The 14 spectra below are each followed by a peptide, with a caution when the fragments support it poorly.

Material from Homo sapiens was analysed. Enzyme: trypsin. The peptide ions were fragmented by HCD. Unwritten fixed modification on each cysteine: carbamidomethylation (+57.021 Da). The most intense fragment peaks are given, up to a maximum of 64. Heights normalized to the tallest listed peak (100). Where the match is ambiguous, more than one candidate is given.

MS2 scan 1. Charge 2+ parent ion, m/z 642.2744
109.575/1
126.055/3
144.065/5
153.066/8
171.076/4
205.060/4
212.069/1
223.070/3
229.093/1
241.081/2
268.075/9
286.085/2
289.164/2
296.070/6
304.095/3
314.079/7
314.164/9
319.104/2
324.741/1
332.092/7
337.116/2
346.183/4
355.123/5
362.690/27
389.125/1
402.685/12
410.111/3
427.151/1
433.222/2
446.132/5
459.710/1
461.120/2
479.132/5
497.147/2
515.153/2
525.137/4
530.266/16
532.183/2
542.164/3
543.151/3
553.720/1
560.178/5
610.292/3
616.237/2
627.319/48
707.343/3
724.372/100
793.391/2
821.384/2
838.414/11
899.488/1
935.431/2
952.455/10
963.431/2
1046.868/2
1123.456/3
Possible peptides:
* (+42.01)-ECNNPPPSGGGR 99%
Chemical formula: C50H78N18O20S | Matched intensity: 74%
Fragment ions: 724.37: y8, 627.32: y7, 362.69: y8(2+), 530.27: y6, 838.41: y9, 952.46: y10, 314.16: y7(2+), 332.09: b2, 314.08: b2-H2O, 144.07: a1, 446.13: b3, 560.18: b4, 346.18: y4, 707.34: y8-NH3, 542.16: b4-H2O, 304.10: a2, 543.15: b4-NH3, 610.29: y7-NH3, 935.43: y10-NH3, 289.16: y3, 821.38: y9-NH3, 532.18: a4, 389.13: int(CNN), 229.09: int(NN)

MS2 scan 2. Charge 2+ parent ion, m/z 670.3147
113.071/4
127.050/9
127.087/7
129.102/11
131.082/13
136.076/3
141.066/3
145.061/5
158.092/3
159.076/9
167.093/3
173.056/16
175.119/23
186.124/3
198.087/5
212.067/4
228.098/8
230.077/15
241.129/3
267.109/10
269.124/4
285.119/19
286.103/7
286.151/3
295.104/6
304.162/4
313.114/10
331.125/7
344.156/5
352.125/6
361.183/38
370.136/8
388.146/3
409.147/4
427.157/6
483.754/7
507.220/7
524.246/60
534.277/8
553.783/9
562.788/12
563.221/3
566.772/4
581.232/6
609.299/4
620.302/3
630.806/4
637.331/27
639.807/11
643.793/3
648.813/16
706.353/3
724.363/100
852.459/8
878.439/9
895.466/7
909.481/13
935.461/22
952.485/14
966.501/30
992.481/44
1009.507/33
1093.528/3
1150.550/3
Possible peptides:
* GDGTGGK(+43.01)SIYGER 99%
Chemical formula: C54H86N18O22 | Matched intensity: 68%
Fragment ions: 724.36: y6, 524.25: y4, 992.48: y9-NH3, 361.18: y3, 1009.51: y9, 637.33: y5, 175.12: y1, 935.46: y8-NH3, 173.06: b2, 230.08: b3, 952.49: y8, 131.08: int(GT-CO), 313.11: b4-H2O, 878.44: y7-NH3, 159.08: int(GT), 370.14: b5-H2O, 331.13: b4, 507.22: y4-NH3, 895.47: y7, 427.16: b6-H2O, 145.06: a2, 344.16: y3-NH3, 212.07: b3-H2O, 304.16: y2, 141.07: int(GT-H2O), 706.35: y6-H2O, 136.08: immonium Y, 1093.53: y10-NH3, 1150.55: y11-NH3, 158.09: y1-NH3, 620.30: y5-NH3, 286.15: y2-H2O, 388.15: b5

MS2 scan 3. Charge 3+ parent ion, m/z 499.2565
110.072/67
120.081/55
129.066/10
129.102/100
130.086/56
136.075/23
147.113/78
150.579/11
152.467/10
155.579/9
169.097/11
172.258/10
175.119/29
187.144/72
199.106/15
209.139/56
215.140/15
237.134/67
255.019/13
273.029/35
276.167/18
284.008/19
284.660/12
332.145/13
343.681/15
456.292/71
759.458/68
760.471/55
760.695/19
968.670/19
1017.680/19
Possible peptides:
* (+42.01)-RLFMFRFGDHK 60%
* another sequence or form 40%
Fragment ions: 129.10: y1-H2O, 147.11: y1, 110.07: immonium H, 130.09: y1-NH3, 120.08: immonium F

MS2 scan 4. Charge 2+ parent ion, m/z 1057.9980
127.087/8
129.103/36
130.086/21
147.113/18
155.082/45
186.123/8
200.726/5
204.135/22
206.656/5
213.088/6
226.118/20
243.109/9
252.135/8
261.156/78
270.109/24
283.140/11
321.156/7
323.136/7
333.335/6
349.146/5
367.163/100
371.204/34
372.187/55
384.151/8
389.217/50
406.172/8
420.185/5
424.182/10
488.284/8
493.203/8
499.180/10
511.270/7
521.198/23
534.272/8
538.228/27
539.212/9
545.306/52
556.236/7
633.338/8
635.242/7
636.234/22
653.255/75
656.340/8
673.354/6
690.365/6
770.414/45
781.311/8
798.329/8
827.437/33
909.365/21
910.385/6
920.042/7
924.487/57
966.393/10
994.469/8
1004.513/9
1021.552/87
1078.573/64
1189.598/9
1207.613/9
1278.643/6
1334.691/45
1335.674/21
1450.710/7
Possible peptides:
* GAPGPDGNN(+0.98)GAQGPPGPQGVQGGK 85%
* GAPGPDGNNGAQ(+0.98)GPPGPQGVQGGK 5%
* GAPGPDGN(+0.98)NGAQGPPGPQGVQGGK 5%
Localization is not certain.
Chemical formula: C87H135N29O33 | Matched intensity: 77%
Fragment ions (first sequence): 367.16: int(PGPD), 1021.55: y11, 261.16: y3, 1078.57: y12, 924.49: y10, 372.19: y4-NH3, 545.31: y6, 389.22: y4, 155.08: int(PG), 770.41: y8, 1334.69: y15, 129.10: y1-H2O, 371.20: y4-H2O, 827.44: y9, 538.23: int(PGPDGN), 270.11: int(GPD), 204.14: y2, 909.37: b11, 130.09: y1-NH3, 226.12: b3, 147.11: y1, 283.14: b4, 499.18: int(PDGNN(+0.98)), 424.18: int(PGPDG), 1004.51: y11-NH3, 1189.60: y13-NH3, 243.11: int(QGG), 781.31: b9, 127.09: int(PG-CO), 384.15: int(PDGN), 488.28: y5, 656.34: y7-NH3, 186.12: y2-H2O, 252.14: int(PGP), 213.09: int(PD), 673.35: y7

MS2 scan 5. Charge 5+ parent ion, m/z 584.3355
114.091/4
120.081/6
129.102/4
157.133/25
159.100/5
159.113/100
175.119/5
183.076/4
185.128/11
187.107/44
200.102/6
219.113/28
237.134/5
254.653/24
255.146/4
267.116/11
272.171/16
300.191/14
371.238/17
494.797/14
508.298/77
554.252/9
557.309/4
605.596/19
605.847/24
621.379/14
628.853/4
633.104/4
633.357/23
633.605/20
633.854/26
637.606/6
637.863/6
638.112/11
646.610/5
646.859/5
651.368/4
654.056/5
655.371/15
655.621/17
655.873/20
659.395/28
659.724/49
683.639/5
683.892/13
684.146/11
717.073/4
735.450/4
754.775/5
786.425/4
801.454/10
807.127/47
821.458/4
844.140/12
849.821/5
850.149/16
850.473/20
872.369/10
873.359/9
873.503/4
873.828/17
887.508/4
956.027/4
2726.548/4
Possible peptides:
* SVLAQGTLGDLRVARAEFGKNLIHVPR 90%
Chemical formula: C129H217N41O36 | Matched intensity: 55%
Fragment ions: 159.11: a2, 508.30: y4, 659.72: y17(3+) isotope, 807.13: y22(3+), 187.11: b2, 659.40: y17(3+), 157.13: int(LA-CO), 254.65: y4(2+), 655.87: b13(2+), 371.24: y3, 272.17: y2, 655.37: y11(2+), 300.19: b3, 621.38: y5, 185.13: int(LA), 200.10: int(AQ), 120.08: immonium F, 175.12: y1, 237.13: int(HV), 255.15: y2-NH3

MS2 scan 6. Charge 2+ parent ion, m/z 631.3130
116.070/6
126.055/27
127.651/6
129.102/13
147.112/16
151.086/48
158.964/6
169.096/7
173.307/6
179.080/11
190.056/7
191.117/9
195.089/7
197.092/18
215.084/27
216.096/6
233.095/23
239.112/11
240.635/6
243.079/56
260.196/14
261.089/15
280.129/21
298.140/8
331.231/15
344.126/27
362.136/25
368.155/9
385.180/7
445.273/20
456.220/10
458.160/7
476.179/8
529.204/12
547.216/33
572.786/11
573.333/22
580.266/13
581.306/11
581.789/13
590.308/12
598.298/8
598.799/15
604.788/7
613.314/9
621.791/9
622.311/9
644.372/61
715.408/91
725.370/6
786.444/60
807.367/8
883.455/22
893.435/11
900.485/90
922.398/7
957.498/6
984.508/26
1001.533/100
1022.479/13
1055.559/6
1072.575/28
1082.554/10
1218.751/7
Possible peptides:
* (+42.01)-M(+15.99)ATNAAAQNAIK 99%
Chemical formula: C51H88N16O19S | Matched intensity: 67%
Fragment ions: 1001.53: y10, 715.41: y7, 900.49: y9, 644.37: y6, 786.44: y8, 243.08: b2-H2O, 547.22: b5, 1072.58: y11, 344.13: b3-H2O, 984.51: y10-NH3, 362.14: b3, 233.10: a2, 573.33: y5, 883.46: y9-NH3, 445.27: y4, 197.09: b2-CH4SO, 147.11: y1, 331.23: y3, 261.09: b2, 260.20: y2, 129.10: y1-H2O, 529.20: b5-H2O, 622.31: precursor-H2O(2+), 476.18: b4, 298.14: b3-CH4SO, 385.18: int(AAQN), 216.10: int(TN)

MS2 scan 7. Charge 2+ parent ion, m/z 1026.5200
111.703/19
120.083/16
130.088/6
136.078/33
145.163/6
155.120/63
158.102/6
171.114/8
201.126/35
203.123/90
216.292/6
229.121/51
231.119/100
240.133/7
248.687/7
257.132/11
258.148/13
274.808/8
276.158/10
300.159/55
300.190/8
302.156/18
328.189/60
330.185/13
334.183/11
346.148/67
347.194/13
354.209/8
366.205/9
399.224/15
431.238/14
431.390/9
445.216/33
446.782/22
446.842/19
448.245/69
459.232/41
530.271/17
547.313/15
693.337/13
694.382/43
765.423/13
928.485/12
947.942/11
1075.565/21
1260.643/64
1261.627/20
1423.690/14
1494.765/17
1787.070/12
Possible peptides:
* VMVDIAYGGAFYAFVTAEK 99%
Chemical formula: C97H142N20O27S | Matched intensity: 71%
Fragment ions: 231.12: b2, 203.12: a2, 448.25: y4, 346.15: int(MVD), 1260.64: y12, 328.19: int(VDI), 300.16: int(DIA), 229.12: int(DI), 694.38: y6, 459.23: int(MVDI), 201.13: int(VT), 136.08: immonium Y, 445.22: b4, 1075.57: y9, 120.08: immonium F, 547.31: y5, 1423.69: y13, 765.42: y7, 347.19: y3, 330.19: b3, 258.15: y2-H2O, 928.49: y8, 276.16: y2, 130.09: y1-NH3

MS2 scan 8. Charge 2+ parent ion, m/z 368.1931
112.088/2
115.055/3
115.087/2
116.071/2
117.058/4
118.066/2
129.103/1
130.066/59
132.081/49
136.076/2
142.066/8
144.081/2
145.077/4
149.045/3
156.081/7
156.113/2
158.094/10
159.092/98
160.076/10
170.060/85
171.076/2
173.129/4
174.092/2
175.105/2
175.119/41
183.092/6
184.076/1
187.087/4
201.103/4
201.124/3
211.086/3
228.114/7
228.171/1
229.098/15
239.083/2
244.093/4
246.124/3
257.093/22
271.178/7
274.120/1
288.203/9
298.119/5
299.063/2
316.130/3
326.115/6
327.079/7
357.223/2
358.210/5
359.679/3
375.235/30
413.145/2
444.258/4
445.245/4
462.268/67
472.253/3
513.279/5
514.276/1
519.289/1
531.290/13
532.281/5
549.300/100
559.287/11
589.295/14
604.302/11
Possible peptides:
* WSSSLR 99%
Chemical formula: C32H50N10O10 | Matched intensity: 51%
Fragment ions: 549.30: y5, 159.09: immonium W, 462.27: y4, 175.12: y1, 375.24: y3, 531.29: y5-H2O, 158.09: y1-NH3, 288.20: y2, 271.18: y2-NH3, 358.21: y3-NH3, 173.13: int(SL-CO), 444.26: y4-H2O, 445.25: y4-NH3, 201.12: int(SL), 246.12: a2, 359.68: precursor-NH3(2+), 112.09: immonium R-NH3, 357.22: y3-H2O, 274.12: b2

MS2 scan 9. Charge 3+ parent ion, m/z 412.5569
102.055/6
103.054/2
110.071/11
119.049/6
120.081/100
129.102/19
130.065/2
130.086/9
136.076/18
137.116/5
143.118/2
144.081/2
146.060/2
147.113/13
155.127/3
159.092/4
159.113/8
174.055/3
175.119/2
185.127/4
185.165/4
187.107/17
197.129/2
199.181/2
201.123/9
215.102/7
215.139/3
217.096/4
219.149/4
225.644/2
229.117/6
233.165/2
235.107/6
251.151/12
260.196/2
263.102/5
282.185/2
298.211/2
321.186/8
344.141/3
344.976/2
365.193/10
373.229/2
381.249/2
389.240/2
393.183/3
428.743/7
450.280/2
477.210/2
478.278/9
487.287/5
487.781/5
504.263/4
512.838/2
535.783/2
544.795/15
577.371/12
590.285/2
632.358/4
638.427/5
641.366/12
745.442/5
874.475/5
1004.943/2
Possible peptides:
* FDVQ(+0.98)LKDLEK 99%
Chemical formula: C56H90N12O19 | Matched intensity: 58%
Fragment ions: 120.08: immonium F, 129.10: y1-H2O, 187.11: int(DV-CO), 544.80: y9(2+), 147.11: y1, 478.28: y8-H2O(2+), 201.12: int(VQ(+0.98)-CO), 130.09: y1-NH3, 428.74: y7-H2O(2+), 215.10: int(DV), 102.06: immonium E, 235.11: a2, 229.12: int(VQ(+0.98)), 745.44: y6, 874.48: y7, 487.29: y8(2+), 263.10: b2, 504.26: y4, 632.36: y5, 535.78: y9-H2O(2+), 389.24: y3, 373.23: y6(2+)

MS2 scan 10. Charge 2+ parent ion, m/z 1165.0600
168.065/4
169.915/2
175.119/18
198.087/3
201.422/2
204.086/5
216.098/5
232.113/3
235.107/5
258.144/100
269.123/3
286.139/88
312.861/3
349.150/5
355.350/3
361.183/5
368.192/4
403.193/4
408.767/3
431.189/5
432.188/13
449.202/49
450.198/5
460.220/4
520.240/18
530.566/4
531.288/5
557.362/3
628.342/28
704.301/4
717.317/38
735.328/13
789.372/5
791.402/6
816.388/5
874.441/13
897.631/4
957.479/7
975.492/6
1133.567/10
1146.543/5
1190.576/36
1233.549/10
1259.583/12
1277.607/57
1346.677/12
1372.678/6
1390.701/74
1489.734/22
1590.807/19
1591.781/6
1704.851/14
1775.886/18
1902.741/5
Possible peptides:
* (+43.01)-SFMESGGTVLSTNWSDVGKRK 55%
* YPQKLAFAECLCRGCIDAR picked at isotope +1 5%
* another sequence or form 40%
Different peptides fit this precursor.
Fragment ions (first sequence): -

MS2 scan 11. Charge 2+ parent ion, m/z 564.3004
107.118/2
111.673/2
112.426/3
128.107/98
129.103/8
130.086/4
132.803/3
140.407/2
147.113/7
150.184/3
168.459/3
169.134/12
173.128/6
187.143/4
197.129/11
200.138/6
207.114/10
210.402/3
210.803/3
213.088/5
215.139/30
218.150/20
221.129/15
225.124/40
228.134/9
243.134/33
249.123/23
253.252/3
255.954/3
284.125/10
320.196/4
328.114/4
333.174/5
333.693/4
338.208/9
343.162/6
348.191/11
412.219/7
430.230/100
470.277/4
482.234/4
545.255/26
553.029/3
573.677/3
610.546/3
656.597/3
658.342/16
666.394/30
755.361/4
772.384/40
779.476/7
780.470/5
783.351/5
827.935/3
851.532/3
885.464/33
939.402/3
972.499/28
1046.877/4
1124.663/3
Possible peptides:
* (+42.01)-LSLNIDPDAK 99%
Chemical formula: C49H82N12O18 | Matched intensity: 72%
Fragment ions: 430.23: y4, 128.11: a1, 772.38: y7, 225.12: b2-H2O, 243.13: b2, 885.46: y8, 215.14: a2, 972.50: y9, 545.26: y5, 218.15: y2, 658.34: y6, 284.13: int(PDA), 228.13: int(LN), 338.21: b3-H2O, 129.10: y1-H2O, 412.22: y4-H2O, 147.11: y1, 200.14: y2-H2O, 343.16: int(NID), 333.17: y3, 213.09: int(DP), 755.36: y7-NH3, 328.11: int(DPD), 130.09: y1-NH3

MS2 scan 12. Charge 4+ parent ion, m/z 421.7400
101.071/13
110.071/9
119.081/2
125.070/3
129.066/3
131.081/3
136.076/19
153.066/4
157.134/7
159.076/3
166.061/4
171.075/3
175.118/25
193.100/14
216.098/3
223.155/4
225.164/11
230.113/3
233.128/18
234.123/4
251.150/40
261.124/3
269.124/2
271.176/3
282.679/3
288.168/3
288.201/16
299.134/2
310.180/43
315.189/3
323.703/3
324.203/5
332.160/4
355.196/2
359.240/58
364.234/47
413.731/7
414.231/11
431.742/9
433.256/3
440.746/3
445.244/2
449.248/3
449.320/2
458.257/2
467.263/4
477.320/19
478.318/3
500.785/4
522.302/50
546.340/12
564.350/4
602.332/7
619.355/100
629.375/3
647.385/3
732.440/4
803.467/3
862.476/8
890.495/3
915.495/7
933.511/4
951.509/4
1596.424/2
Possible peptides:
* IHLISTQSAIPYALR picked at isotope +1 90%
Chemical formula: C77H127N21O21 | Matched intensity: 82%
Fragment ions: 619.36: y5, 359.24: y3, 522.30: y4, 364.23: b3, 310.18: y5(2+), 251.15: b2, 175.12: y1, 136.08: immonium Y, 477.32: b4, 233.13: int(PY-CO), 288.20: y2, 101.07: immonium Q, 546.34: b5-H2O, 431.74: b8-H2O(2+), 110.07: immonium H, 862.48: b8-H2O, 602.33: y5-NH3, 500.79: y9-H2O(2+), 732.44: y6, 933.51: b9-H2O, 223.16: a2, 564.35: b5, 467.26: b9-H2O(2+), 332.16: int(PYA), 803.47: y7, 230.11: int(TQ), 647.39: b6-H2O, 440.75: b8(2+), 131.08: int(SA-CO), 159.08: int(SA), 216.10: int(QS), 261.12: int(PY), 890.50: y8, 271.18: y2-NH3, 282.68: b5(2+), 449.32: a4, 445.24: int(AIPY)

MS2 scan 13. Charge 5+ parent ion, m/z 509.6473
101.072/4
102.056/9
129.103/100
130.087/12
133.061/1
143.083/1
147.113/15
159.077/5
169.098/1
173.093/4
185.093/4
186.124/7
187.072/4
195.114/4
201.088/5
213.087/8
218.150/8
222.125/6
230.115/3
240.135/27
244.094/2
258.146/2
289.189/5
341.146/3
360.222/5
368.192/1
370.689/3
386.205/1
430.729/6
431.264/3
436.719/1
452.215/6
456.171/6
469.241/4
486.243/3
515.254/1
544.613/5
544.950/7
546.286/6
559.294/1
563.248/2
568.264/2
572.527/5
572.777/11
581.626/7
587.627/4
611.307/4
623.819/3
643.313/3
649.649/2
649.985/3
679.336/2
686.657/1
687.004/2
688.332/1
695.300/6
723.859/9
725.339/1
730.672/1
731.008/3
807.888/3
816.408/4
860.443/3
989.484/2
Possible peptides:
* EKPDQDAEGKAEEKEGEKDAAAAK 99%
Chemical formula: C104H170N30O44 | Matched intensity: 85%
Fragment ions: 129.10: y1-H2O, 240.14: b2-H2O, 147.11: y1, 130.09: y1-NH3, 102.06: a1, 723.86: y14(2+), 218.15: y2, 213.09: int(PD), 186.12: int(GK), 544.95: y16(3+) isotope, 456.17: int(PDQD), 452.22: b4-H2O, 695.30: b6-H2O, 430.73: y9(2+), 546.29: y6, 159.08: int(DA-CO), 360.22: y4, 289.19: y3, 544.61: y16(3+), 201.09: int(AE), 469.24: int(KPDQ), 173.09: int(AE-CO), 187.07: int(DA), 587.63: y17(3+), 185.09: int(PD-CO), 611.31: y18(3+), 816.41: y16(2+), 101.07: immonium Q, 649.99: y19(3+) isotope, 731.01: y21(3+) isotope, 860.44: y9, 431.26: y5, 486.24: y10-H2O(2+), 623.82: y12(2+), 807.89: y16-NH3(2+), 341.15: int(PDQ), 258.15: b2, 244.09: int(DQ), 679.34: y13-H2O(2+), 989.48: y10, 649.65: y19(3+), 143.08: int(AA), 730.67: y21(3+), 386.21: int(AEGK), 169.10: b3-H2O(2+), 688.33: y13(2+), 559.29: y11(2+)

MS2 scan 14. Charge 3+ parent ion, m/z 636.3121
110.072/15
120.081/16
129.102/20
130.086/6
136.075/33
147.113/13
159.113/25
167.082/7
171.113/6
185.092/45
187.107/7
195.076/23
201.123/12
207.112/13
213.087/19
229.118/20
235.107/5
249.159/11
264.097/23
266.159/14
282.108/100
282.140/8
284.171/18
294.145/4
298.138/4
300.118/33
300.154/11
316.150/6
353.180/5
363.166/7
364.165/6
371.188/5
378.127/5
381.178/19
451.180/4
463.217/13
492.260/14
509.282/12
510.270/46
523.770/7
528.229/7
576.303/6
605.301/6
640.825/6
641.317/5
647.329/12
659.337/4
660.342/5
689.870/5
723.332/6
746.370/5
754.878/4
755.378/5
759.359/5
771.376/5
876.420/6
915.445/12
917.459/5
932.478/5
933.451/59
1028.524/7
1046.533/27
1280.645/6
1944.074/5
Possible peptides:
* DPSVEVAYIGTQHPQ(+0.98)HK 95%
Chemical formula: C84H127N23O28 | Matched intensity: 79%
Fragment ions: 282.11: b3-H2O, 933.45: y8, 510.27: y4, 185.09: a2, 300.12: b3, 136.08: immonium Y, 1046.53: y9, 159.11: int(SV-CO), 195.08: b2-H2O, 229.12: int(VE), 129.10: y1-H2O, 381.18: b4-H2O, 213.09: b2, 284.17: y2, 110.07: immonium H, 266.16: y2-H2O, 207.11: y3(2+), 463.22: int(EVAY), 147.11: y1, 915.45: y8-H2O, 647.33: y5, 201.12: int(VE-CO), 300.15: int(EVA), 528.23: b5, 523.77: y9(2+), 1028.52: y9-H2O, 187.11: int(SV), 605.30: y10(2+), 1280.65: y11, 876.42: y7, 130.09: y1-NH3, 640.83: y11(2+), 316.15: int(SVE), 171.11: int(VA), 755.38: y13(2+) isotope, 746.37: y13-NH3(2+), 235.11: int(AY), 754.88: y13(2+), 298.14: int(SVE-H2O)